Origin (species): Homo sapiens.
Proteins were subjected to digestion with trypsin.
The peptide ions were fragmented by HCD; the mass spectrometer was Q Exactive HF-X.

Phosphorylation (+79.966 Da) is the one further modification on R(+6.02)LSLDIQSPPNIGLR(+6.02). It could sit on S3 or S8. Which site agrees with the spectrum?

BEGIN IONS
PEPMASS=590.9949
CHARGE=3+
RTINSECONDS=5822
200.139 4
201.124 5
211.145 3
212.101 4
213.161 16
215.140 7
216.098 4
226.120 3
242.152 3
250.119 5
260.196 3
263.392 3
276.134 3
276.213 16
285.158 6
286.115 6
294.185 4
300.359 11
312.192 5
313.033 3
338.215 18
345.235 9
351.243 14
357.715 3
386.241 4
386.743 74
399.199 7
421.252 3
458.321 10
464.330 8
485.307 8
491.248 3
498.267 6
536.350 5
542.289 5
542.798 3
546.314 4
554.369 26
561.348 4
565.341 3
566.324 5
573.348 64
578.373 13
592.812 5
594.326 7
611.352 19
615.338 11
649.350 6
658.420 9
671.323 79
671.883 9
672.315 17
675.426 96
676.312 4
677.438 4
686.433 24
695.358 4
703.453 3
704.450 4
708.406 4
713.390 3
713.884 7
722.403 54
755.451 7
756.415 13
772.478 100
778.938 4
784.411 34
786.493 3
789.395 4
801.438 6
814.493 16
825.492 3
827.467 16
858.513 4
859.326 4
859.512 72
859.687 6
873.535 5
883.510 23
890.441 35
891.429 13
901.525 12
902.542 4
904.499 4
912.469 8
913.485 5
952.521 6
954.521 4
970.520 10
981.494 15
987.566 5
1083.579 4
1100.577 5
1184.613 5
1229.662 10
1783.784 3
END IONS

The fragment evidence, b5 at 671.323, b6 at 784.411 and y8 at 859.512, agrees with S3 but not with S8. The modified residue is S3: R(+6.02)LS(+79.97)LDIQSPPNIGLR(+6.02).

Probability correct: 0.99
Assignments:
m/z 212.101: internal-PN
m/z 216.098: internal-QS
m/z 242.152: internal-IQ
m/z 276.213: b2
m/z 285.158: internal-NIG
m/z 338.215: y6(2+)
m/z 345.235: b3-H3PO4
m/z 351.243: y3
m/z 386.743: y7(2+)
m/z 421.252: y8-H2O(2+)
m/z 458.321: b4-H3PO4
m/z 464.330: y4
m/z 491.248: b8-H2O(2+)
m/z 561.348: y5-NH3
m/z 573.348: b5-H3PO4
m/z 578.373: y5
m/z 671.323: b5
m/z 675.426: y6
m/z 686.433: b6-H3PO4
m/z 755.451: y7-NH3
m/z 756.415: a6
m/z 772.478: y7
m/z 784.411: b6
m/z 814.493: b7-H3PO4
m/z 859.512: y8
m/z 901.525: b8-H3PO4
m/z 912.469: b7
m/z 981.494: b8-H2O
m/z 987.566: y9